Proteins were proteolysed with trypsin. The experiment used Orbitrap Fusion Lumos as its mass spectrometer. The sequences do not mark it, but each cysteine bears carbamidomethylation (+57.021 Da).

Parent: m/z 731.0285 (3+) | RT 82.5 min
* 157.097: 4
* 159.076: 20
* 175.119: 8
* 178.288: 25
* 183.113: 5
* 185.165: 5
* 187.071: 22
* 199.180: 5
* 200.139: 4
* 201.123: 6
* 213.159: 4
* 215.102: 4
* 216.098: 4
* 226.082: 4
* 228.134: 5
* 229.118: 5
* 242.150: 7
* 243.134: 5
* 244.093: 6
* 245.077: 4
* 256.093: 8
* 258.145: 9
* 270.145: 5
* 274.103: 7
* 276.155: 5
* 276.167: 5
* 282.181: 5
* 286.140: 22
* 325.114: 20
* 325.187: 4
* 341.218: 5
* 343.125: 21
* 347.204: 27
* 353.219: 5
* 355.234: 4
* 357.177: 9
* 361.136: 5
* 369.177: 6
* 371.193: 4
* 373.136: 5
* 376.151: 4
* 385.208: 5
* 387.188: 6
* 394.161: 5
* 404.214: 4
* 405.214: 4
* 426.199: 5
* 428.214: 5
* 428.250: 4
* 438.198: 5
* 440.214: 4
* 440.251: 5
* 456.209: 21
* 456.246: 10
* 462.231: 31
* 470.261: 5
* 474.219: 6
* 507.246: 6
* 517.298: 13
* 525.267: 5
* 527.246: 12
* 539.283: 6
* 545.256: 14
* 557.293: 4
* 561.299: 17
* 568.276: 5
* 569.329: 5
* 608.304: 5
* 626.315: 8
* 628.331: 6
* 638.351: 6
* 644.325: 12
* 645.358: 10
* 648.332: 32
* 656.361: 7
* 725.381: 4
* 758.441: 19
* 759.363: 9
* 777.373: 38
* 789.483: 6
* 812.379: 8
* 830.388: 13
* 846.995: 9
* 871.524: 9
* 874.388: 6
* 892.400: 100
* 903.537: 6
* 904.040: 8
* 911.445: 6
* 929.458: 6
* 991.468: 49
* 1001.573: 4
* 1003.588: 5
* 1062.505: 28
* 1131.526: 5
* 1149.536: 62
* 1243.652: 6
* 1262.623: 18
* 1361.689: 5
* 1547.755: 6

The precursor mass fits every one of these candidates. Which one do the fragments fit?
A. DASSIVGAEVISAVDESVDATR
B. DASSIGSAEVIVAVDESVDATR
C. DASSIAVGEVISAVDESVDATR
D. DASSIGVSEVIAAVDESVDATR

C, namely DASSIAVGEVISAVDESVDATR. Series b and y, matched ions: 19 for A, 14 for B, 22 for C and 14 for D.

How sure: firm, 99%
Fragment annotation:
157.097 → internal VG
159.076 → a2
175.119 → y1
183.113 → internal SI-18
185.165 → internal VI-28
187.071 → b2
201.123 → internal SI
213.159 → internal VI
215.102 → internal VD
228.134 → internal AVG
229.118 → internal EV
245.077 → internal DE
256.093 → b3-18
258.145 → internal SAV
274.103 → b3
276.167 → y2
286.140 → internal VGE
341.218 → internal IAVG
343.125 → b4-18
347.204 → y3
357.177 → internal AVGE
361.136 → b4
385.208 → internal VGEV
387.188 → internal VDAT
456.209 → b5-18
462.231 → y4
474.219 → b5
527.246 → b6-18
545.256 → b6
561.299 → y5
626.315 → b7-18
644.325 → b7
648.332 → y6
759.363 → y7-18
777.373 → y7
812.379 → b9-18
830.388 → b9
874.388 → y8-18
892.400 → y8
911.445 → b10-18
929.458 → b10
991.468 → y9
1062.505 → y10
1131.526 → y11-18
1149.536 → y11
1262.623 → y12
1361.689 → y13
1547.755 → y15